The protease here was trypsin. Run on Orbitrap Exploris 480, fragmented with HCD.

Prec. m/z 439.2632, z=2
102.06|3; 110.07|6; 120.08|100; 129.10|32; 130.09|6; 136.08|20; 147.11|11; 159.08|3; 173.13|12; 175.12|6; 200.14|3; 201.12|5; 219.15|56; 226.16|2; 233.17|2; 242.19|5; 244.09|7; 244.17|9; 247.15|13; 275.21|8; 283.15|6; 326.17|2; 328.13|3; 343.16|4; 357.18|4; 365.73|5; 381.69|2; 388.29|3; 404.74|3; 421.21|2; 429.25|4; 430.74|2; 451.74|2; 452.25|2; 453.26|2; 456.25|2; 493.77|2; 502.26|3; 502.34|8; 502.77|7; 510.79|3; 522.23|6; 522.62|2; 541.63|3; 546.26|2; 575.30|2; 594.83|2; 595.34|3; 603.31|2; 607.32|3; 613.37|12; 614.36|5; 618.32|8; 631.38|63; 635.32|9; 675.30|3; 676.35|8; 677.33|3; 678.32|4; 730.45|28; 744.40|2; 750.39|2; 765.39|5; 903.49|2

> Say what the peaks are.
102.06 → immonium E
120.08 → immonium F
129.10 → y1-H2O
130.09 → y1-NH3
147.11 → y1
219.15 → a2
242.19 → int. LK
244.09 → int. EN
247.15 → b2
275.21 → y2
343.16 → int. VEN
357.18 → int. ENL
365.73 → y6++
388.29 → y3
430.74 → prec-NH3++
456.25 → int. VENL
603.31 → b5
613.37 → y5-H2O
631.38 → y5
730.45 → y6

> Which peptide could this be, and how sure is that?
1. FVENLKK 99%

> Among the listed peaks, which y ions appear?
y1, y2, y3, y5 and y6.

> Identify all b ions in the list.
b2 and b5.

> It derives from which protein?
Conserved hypothetical archaeal protein (MMP0409, Q6M062, Methanococcus maripaludis), residues 380 to 386.

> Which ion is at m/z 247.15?
m/z 247.15, ion b2, the first 2 residues (FV), charge 1+.